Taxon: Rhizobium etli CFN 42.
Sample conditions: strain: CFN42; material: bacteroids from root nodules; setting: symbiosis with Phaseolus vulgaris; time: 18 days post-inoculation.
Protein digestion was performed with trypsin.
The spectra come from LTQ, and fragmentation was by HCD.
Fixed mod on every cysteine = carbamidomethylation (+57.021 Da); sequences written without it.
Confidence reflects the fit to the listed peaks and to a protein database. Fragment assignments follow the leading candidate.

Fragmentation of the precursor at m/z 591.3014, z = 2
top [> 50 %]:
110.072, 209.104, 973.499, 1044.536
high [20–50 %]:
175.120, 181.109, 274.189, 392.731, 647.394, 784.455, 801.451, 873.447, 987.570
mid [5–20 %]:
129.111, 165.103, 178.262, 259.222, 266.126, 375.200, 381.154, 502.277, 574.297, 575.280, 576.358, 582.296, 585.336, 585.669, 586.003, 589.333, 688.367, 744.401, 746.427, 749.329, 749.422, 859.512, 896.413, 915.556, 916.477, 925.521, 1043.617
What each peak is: 175.120 (y1), 375.200 (y3), 575.280 (y5), 688.367 (y6), 801.451 (y7), 916.477 (y8), 973.499 (y9), 1044.536 (y10), 209.104 (b2), 266.126 (b3), 381.154 (b4), 181.109 (a2), 582.296 (precursor-H2O 2+), 110.072 (imm(H))
Possible sequences:
  HAGDLLAEAER (0.99)
Mods: none; Monoisotopic mass: 1180.5836 Da; Precursor error: +3.9 ppm; Explained intensity: 51%; Bond coverage: 8 of 10; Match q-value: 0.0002; Protein's organism: Rhizobium etli